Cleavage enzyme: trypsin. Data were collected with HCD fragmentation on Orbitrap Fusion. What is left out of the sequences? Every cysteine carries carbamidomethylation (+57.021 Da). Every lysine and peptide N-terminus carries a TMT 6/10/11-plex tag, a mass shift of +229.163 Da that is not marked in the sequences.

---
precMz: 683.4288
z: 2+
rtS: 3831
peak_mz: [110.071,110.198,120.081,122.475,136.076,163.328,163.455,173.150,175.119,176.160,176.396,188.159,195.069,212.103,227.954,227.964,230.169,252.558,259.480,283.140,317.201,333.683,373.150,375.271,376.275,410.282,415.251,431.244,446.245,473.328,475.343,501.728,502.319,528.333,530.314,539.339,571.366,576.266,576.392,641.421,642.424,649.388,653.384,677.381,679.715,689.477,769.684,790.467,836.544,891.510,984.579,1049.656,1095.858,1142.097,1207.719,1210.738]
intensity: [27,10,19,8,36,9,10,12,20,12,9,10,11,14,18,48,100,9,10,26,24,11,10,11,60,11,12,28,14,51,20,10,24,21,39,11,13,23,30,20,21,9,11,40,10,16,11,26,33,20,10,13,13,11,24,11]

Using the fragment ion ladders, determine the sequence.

The 2+ precursor ion, m/z 683.4288, has neutral mass 1364.843 Da.

y ions, from the C-terminus, starting at water plus a proton (19.018):
y1 376.275: +357.257 = K(+229.16)
y2 475.343: +99.068 = V
y3 576.392: +101.049 = T
y4 689.477: +113.085 = L/I
y5 836.544: +147.067 = F
y7 1049.656: +213.112 = possibly G + R, or N + V
MH+ minus the last y ion: 316.19 = S with the terminal +229.16

b-ion ladder, read starting at the N-terminus, from a single proton (1.007):
b1 317.201: +316.194 = S with the terminal +229.16
b2 431.244: +114.043 = N
b3 530.314: +99.070 = V
b4 677.381: +147.067 = F
b5 790.467: +113.086 = L/I
b6 891.510: +101.043 = T
Difference between MH+ less water and the last b ion: 456.33 = possibly K(+229.16) + V

Calculated mass 1364.843 Da; matched peptide SNVFITVK. The ladders do not distinguish L from I.

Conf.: 99%
Peak annotations:
120.081,imm. F
230.169,tag ion
317.201,b1
376.275,y1
431.244,b2
475.343,y2
502.319,a3
530.314,b3
576.392,y3
649.388,a4
677.381,b4
689.477,y4
790.467,b5
836.544,y5
891.510,b6
1049.656,y7